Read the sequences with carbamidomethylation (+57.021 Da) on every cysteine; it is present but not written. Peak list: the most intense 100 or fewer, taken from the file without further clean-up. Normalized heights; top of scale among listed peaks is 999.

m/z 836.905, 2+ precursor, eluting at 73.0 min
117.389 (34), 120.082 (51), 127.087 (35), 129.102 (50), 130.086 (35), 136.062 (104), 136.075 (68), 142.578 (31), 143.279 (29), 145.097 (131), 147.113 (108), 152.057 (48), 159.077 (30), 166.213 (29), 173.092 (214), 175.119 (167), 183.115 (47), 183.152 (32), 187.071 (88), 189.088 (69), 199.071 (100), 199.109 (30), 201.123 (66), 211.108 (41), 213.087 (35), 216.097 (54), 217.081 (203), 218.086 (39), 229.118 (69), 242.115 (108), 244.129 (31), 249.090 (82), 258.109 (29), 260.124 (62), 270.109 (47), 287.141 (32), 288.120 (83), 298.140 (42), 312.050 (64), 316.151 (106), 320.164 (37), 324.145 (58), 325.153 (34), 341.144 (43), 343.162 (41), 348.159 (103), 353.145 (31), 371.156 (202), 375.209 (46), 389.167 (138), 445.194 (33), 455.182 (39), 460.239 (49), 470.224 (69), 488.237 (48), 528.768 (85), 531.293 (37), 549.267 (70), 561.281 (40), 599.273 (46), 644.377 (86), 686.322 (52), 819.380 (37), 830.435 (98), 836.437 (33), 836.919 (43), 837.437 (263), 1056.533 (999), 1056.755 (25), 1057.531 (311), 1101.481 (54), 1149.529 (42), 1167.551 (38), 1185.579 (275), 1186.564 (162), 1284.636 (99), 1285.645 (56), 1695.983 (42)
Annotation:
175.119  y1 +R
531.293  y4 +QVE
644.377  y5 +L
830.435  y7 +GE
1056.533  y9 +PE
528.768  y9^2+
1185.579  y10 +E
1284.636  y11 +V
173.092  b2 +TA
260.124  b3 +S
389.167  b4 +E
488.237  b5 +V
287.141  y2-17
1167.551  y10-18
242.115  b3-18
371.156  b4-18
470.224  b5-18
599.273  b6-18
145.097  a2
460.239  a5
159.077  int(AS)
187.071  int(EG)
189.088  int(SE-28)
199.071  int(SE-18)
201.123  int(EV-28)
211.108  int(EV-18)
217.081  int(SE)
229.118  int(EV)
270.109  int(ASE-18)
288.120  int(ASE)
298.140  int(SEV-18)
316.151  int(SEV)
445.194  int(SEVE)
218.086  int(SE) iso1
1057.531  y9 iso1
1285.645  y11 iso1
Likeliest peptide: TASEVEPEGELQVER
Probability correct: 0.99
Modifications: none
Chemical formula: C69H113N19O29
Matched intensity: 65%
Cleavages seen: 9 of 14
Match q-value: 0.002
Observed mass: 1671.795 Da
Order not shown by the fragments: T1-A2, P7-E8, G9-E10, Q12-E14

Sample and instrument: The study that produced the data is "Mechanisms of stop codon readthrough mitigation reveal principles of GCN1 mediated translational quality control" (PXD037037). The study covers Caenorhabditis elegans and Homo sapiens. Protease used: trypsin. The measurements used Q Exactive HF as the mass spectrometer and HCD for fragmentation.